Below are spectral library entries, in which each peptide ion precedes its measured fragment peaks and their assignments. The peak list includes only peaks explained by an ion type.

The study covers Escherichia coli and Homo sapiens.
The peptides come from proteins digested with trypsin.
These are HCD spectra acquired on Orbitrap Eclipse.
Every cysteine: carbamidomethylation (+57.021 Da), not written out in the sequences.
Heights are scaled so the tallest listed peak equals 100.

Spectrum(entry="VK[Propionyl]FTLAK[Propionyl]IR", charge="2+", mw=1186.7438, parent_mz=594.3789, peaks={
    86.096: (5, "immonium L/I"),
    120.081: (6, "immonium F"),
    175.119: (12, "y1"),
    267.171: (8, "b2-NH3"),
    284.197: (35, "b2"),
    288.203: (4, "y2"),
    304.202: (7, "internal K[Propionyl]F-CO"),
    332.197: (4, "internal K[Propionyl]F"),
    431.266: (6, "b3"),
    433.245: (3, "internal K[Propionyl]FT"),
    472.324: (5, "y3"),
    535.840: (2, "y8-H2O++"),
    543.362: (14, "y4"),
    544.845: (4, "y8++"),
    656.445: (12, "y5"),
    757.492: (37, "y6"),
    886.550: (4, "y7-H2O"),
    904.560: (100, "y7"),
    1088.679: (3, "y8")
})
Match probability: 0.90

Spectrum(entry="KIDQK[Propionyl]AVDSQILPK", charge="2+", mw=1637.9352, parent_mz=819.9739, peaks={
    129.102: (27, "y1-H2O"),
    130.086: (4, "y1-NH3"),
    147.113: (12, "y1"),
    216.098: (5, "internal SQ"),
    226.155: (16, "y2-H2O"),
    242.187: (4, "b2"),
    244.166: (100, "y2"),
    256.166: (5, "internal K[Propionyl]A"),
    329.182: (2, "internal SQI"),
    331.125: (5, "internal DSQ"),
    339.203: (3, "b3-H2O"),
    357.213: (6, "b3"),
    357.250: (16, "y3"),
    420.253: (4, "b7++"),
    428.215: (6, "internal DQK[Propionyl]"),
    444.210: (3, "internal DSQI"),
    470.334: (4, "y4"),
    477.766: (4, "b8++"),
    485.272: (3, "b4"),
    499.252: (4, "internal DQK[Propionyl]A"),
    521.284: (6, "b9++"),
    576.305: (2, "b10-H2O++"),
    576.810: (3, "b10-H2O++ isotope"),
    585.312: (4, "b10++"),
    585.813: (4, "b10++ isotope"),
    641.855: (5, "b11++"),
    652.367: (3, "b5-NH3"),
    669.393: (9, "b5"),
    685.425: (7, "y6"),
    740.431: (11, "b6"),
    800.451: (6, "y7"),
    839.500: (14, "b7"),
    899.521: (6, "y8"),
    954.525: (14, "b8"),
    970.557: (13, "y9"),
    1151.605: (5, "b10-H2O"),
    1154.675: (6, "y10"),
    1169.616: (23, "b10"),
    1264.693: (4, "b11-H2O"),
    1265.700: (5, "y11-NH3"),
    1282.706: (22, "b11"),
    1378.762: (3, "b12-NH3"),
    1395.785: (23, "b12"),
    1396.787: (26, "b12 isotope")
})
Match probability: 0.90

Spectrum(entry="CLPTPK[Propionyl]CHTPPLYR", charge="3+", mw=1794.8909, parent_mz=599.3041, peaks={
    133.043: (7, "a1"),
    136.076: (3, "immonium Y"),
    171.113: (9, "internal PT-CO"),
    175.119: (7, "y1"),
    181.097: (2, "internal PT-H2O"),
    199.108: (6, "internal PT"),
    246.127: (100, "a2"),
    254.186: (2, "internal PK[Propionyl]-CO"),
    274.122: (13, "b2"),
    282.181: (7, "internal PK[Propionyl]"),
    323.190: (3, "y5++"),
    338.182: (2, "y2"),
    442.212: (5, "internal PK[Propionyl]C"),
    480.282: (2, "internal PTPK[Propionyl]"),
    508.267: (4, "y12+++"),
    548.320: (4, "y4"),
    579.272: (2, "internal PK[Propionyl]CH"),
    605.314: (2, "y9-H2O++"),
    614.319: (5, "y9++"),
    645.372: (38, "y5"),
    653.840: (15, "y10-H2O++"),
    662.845: (83, "y10++"),
    680.319: (6, "internal PK[Propionyl]CHT"),
    704.364: (4, "y11-H2O++"),
    713.370: (10, "y11++"),
    746.419: (10, "y6"),
    752.890: (11, "y12-H2O++"),
    761.895: (43, "y12++"),
    777.372: (2, "internal PTPK[Propionyl]CH"),
    883.478: (11, "y7"),
    1043.507: (16, "y8"),
    1227.628: (3, "y9"),
    1324.680: (10, "y10")
})
Match probability: 0.90

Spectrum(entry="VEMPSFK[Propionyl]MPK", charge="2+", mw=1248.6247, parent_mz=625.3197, peaks={
    102.055: (8, "immonium E"),
    104.053: (16, "immonium M"),
    120.081: (27, "immonium F"),
    129.102: (21, "y1-H2O"),
    130.086: (6, "y1-NH3"),
    147.113: (11, "y1"),
    185.092: (7, "internal PS"),
    201.123: (51, "a2"),
    226.155: (5, "y2-H2O"),
    229.118: (100, "b2"),
    235.107: (6, "internal SF"),
    244.165: (13, "y2"),
    375.206: (6, "y3"),
    445.744: (35, "y7++"),
    511.264: (7, "y8++"),
    516.281: (17, "internal PSFK[Propionyl]"),
    559.327: (6, "y4"),
    647.321: (18, "internal PSFK[Propionyl]M"),
    706.396: (7, "y5"),
    793.426: (14, "y6"),
    890.478: (64, "y7"),
    1021.518: (17, "y8")
})
Match probability: 0.90